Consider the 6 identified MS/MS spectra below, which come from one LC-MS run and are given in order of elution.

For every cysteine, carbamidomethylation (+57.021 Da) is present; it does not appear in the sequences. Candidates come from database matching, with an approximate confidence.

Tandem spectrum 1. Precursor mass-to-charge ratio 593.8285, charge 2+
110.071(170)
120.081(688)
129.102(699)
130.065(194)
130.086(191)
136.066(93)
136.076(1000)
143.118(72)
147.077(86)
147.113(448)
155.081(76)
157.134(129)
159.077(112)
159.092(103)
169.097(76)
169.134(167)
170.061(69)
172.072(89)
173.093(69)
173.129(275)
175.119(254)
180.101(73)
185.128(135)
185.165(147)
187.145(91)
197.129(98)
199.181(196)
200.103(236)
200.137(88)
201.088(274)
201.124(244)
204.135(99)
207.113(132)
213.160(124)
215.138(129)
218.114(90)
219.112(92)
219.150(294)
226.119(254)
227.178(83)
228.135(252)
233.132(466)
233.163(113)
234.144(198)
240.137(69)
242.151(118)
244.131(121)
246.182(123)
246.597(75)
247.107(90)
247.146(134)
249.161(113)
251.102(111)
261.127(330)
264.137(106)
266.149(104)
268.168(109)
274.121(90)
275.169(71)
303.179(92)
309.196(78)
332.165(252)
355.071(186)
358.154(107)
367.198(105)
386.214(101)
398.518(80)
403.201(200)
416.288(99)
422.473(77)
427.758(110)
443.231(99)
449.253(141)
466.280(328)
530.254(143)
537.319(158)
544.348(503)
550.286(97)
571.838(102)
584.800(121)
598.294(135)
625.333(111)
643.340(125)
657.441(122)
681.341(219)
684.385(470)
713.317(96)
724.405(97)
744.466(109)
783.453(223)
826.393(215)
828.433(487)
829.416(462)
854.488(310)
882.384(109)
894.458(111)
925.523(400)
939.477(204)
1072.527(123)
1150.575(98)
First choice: M(ox)LAAVFAPPPR as its M+1 isotope (99%)
Fragment annotation: 120.08: imm(F); 175.12: y1; 197.13: b2-CH4SO; 233.13: a2; 242.15: AAV internal; 261.13: b2; 266.15: APP internal; 268.17: b3-CH4SO; 332.17: b3; 403.20: b4; 449.25: y4-NH3; 466.28: y4; 537.32: y5; 684.39: y6; 783.45: y7; 854.49: y8; 925.52: y9

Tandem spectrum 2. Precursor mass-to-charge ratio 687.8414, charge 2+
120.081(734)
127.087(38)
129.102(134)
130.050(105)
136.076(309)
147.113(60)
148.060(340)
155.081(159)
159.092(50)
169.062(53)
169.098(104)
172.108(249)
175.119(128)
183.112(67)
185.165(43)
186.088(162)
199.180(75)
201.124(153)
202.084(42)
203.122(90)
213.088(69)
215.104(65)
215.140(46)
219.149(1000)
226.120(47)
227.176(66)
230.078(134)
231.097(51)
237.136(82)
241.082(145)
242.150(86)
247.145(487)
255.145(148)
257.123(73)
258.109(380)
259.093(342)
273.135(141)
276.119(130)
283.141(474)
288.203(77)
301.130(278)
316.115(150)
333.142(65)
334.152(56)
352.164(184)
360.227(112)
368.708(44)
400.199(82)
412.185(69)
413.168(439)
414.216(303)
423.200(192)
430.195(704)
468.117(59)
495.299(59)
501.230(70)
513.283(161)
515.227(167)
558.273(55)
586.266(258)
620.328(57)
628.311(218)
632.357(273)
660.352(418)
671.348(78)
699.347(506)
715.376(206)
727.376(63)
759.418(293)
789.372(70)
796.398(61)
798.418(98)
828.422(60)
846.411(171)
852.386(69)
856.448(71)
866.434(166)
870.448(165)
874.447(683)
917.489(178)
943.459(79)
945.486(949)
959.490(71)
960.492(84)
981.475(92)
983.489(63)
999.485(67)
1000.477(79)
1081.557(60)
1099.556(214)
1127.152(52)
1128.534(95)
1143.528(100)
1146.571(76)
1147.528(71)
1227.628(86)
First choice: FVIYHVDAPGQE (99%)
Specificity: one end was not made by the enzyme
Fragment annotation: 120.08: imm(F); 127.09: PG-CO internal; 130.05: y1-H2O; 136.08: imm(Y); 148.06: y1; 155.08: PG internal; 169.10: AP internal; 186.09: GQ internal; 215.10: VD internal; 219.15: a2; 226.12: APG internal; 237.14: HV internal; 247.15: b2; 258.11: y2-H2O; 259.09: y2-NH3; 273.14: YH-CO internal; 276.12: y2; 283.14: PGQ internal; 301.13: YH internal; 316.12: y3-NH3; 333.14: y3; 352.16: HVD internal; 360.23: b3; 400.20: YHV internal; 412.19: y4-H2O; 413.17: y4-NH3; 414.22: IYH internal; 423.20: HVDA internal; 430.20: y4; 501.23: y5; 513.28: VIYH internal; 515.23: YHVD internal; 632.36: a5; 660.35: b5; 759.42: b6; 852.39: y8; 874.45: b7; 917.49: a8; 945.49: b8; 1081.56: b10-H2O; 1099.56: b10; 1128.53: y10; 1227.63: b11

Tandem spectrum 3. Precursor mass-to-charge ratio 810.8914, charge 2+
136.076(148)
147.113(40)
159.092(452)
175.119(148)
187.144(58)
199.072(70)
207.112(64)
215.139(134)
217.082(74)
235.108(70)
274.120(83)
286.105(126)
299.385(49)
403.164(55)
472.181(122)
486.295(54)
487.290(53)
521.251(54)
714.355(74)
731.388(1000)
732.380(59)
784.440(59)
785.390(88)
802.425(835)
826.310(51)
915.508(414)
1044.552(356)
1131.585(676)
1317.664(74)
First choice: DTSWSEIAPLSCVR (99%)
Specificity: one end was not made by the enzyme
Fragment annotation: 159.09: imm(W); 175.12: y1; 199.07: b2-H2O; 217.08: b2; 274.12: SW internal; 286.11: b3-H2O; 403.16: WSE internal; 472.18: b4-H2O; 521.25: y4; 714.36: y6-NH3; 731.39: y6; 802.43: y7; 915.51: y8; 1044.55: y9; 1131.59: y10; 1317.66: y11

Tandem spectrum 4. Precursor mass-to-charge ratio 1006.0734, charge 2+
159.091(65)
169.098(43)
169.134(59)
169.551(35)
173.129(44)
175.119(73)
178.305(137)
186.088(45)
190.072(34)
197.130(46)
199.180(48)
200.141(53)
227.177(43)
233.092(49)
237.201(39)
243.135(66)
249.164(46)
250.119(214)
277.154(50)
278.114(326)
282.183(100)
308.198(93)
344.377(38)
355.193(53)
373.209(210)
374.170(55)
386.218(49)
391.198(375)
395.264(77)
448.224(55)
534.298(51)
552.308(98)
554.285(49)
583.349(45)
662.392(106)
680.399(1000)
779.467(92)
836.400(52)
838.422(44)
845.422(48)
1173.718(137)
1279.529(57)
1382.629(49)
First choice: NYLIAN(deam)FPALIVPPLPEK as its M+1 isotope (85%)
Fragment annotation: 169.10: PA internal; 169.13: VP-CO internal; 197.13: VP internal; 199.18: LI-CO internal; 227.18: LI internal; 250.12: a2; 277.15: YL internal; 278.11: b2; 282.18: PAL internal; 308.20: PPL internal; 373.21: y3; 374.17: b3-NH3; 391.20: b3; 395.26: PALI internal; 583.35: y5; 662.39: y6-H2O; 680.40: y6; 779.47: y7; 1173.72: y11

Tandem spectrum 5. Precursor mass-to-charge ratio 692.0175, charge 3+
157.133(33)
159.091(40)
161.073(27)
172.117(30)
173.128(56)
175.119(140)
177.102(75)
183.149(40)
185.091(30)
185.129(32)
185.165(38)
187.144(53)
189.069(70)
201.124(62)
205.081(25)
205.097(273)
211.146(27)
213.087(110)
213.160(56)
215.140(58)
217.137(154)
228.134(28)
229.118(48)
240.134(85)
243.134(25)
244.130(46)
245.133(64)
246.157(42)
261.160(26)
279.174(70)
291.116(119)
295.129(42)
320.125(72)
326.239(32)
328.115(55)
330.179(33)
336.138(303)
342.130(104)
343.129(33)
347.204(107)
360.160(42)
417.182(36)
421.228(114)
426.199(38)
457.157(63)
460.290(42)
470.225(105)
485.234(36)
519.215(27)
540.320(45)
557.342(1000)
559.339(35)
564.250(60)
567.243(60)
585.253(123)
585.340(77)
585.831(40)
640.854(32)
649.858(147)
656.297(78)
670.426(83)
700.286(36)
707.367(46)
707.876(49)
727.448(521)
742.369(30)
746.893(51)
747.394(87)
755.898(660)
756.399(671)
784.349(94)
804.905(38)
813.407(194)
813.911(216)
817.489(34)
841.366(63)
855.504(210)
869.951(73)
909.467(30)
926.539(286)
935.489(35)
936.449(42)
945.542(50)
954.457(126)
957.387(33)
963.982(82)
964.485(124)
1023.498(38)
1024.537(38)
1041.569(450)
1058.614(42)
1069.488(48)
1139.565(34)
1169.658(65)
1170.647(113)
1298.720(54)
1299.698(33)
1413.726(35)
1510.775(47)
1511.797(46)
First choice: LGM(ox)IDPEEKDAEGLPLTAR as its M+3 isotope (90%)
Fragment annotation: 175.12: y1; 246.16: y2; 279.17: y5²⁺; 330.18: y3-NH3; 342.13: DPE internal; 347.20: y3; 460.29: y4; 540.32: y5-NH3; 557.34: y5; 564.25: b10-NH3²⁺; 585.83: y11²⁺; 670.43: y6; 727.45: y7; 1024.54: y10-H2O; 1170.65: y11; 1299.70: y12

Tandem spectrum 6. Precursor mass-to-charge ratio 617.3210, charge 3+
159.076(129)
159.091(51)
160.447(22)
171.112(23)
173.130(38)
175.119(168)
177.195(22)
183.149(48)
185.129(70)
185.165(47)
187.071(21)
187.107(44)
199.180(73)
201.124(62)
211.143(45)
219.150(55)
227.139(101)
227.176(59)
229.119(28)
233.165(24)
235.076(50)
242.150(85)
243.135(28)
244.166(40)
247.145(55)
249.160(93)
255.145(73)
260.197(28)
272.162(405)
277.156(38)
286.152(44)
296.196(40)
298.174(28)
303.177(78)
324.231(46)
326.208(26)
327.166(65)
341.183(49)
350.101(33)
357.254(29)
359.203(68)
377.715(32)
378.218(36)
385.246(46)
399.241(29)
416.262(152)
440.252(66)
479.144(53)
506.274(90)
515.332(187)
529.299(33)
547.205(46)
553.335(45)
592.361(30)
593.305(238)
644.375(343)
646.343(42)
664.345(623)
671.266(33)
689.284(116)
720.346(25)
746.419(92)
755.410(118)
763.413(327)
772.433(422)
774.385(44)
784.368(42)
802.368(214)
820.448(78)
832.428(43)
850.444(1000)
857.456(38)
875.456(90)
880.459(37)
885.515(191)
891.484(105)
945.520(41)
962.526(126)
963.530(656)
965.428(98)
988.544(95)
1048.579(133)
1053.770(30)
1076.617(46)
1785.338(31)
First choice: SM(ox)DEPLLYLQQ(deam)VLQR (99%)
Fragment annotation: 175.12: y1; 235.08: b2; 286.15: y2-NH3; 303.18: y2; 324.23: PLL internal; 350.10: b3; 399.24: y3-NH3; 416.26: y3; 479.14: b4; 515.33: y4; 644.38: y5; 671.27: b6-H2O; 689.28: b6; 755.41: y6-NH3; 772.43: y6; 802.37: b7; 885.52: y7; 965.43: b8; 1048.58: y8

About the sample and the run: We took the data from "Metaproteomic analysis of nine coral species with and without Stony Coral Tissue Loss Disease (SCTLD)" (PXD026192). Sample details: organism: Colpophyllia natans; material: coral nubbin (tissue with skeleton). The proteins were cleaved with trypsin. MS/MS acquired on Orbitrap Fusion Lumos.